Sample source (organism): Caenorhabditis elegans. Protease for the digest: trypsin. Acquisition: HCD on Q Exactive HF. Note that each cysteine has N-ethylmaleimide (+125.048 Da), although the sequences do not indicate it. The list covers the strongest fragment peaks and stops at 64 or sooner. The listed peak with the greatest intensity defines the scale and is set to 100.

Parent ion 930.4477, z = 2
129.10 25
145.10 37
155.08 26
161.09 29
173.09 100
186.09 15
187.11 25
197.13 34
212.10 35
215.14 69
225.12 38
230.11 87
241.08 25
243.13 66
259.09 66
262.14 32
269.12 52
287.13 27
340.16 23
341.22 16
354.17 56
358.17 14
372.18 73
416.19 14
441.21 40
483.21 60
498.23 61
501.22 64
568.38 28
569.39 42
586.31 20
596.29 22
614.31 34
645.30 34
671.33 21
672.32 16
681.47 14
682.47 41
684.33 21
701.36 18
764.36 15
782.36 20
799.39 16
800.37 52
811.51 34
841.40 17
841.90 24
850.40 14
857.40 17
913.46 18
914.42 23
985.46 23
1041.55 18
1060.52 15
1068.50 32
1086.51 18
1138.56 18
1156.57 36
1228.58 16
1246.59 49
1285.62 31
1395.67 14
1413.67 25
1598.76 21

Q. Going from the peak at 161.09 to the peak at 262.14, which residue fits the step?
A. The two peaks differ by 101.05; this matches threonine (T), residue mass 101.05.

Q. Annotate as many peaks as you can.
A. y2 +AA 161.09, y3 +T 262.14, y11 1060.52, y13 +GE 1246.59, b2 +EL 243.13, b3 +E 372.18, b4 +E 501.22, b5 +L 614.31, b6 +G 671.33, b7 +E 800.37, b9 +KL 1041.55, b10 +D 1156.57, b11 +E 1285.62, b12 +Q 1413.67, b14 2+ +GG 764.36, b15 +A 1598.76, b16 2+ +T 850.40, y10-H2O 914.42, y13-H2O 1228.58, b2-H2O 225.12, b3-H2O 354.17, b4-H2O 483.21, b5-H2O 596.29, b7-H2O 782.36, b10-H2O 1138.56, b12-H2O 1395.67, b16-H2O 2+ 841.40, b16-NH3 2+ 841.90, a2 215.14, a5 586.31, AT-CO internal 145.10, AT-H2O internal 155.08, AT internal 173.09, QG internal 186.09, GAT-H2O internal 212.10, GAT internal 230.11, EE-H2O internal 241.08, EE internal 259.09, GGAT internal 287.13

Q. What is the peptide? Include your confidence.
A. ELEELGEKLDEQGGATAA
Confidence in the match: 0.99

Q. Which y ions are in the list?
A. y2, y3, y11 and y13.

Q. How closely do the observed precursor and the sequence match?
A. Referenced to the computed m/z of 930.4471, the error is +0.7 ppm.

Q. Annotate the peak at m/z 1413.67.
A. m/z 1413.67 is due to b12, that is, the first 12 residues (ELEELGEKLDEQ), charge 1+.

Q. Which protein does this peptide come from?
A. Myosin-4 (unc-54, P02566), residues 1151 to 1168.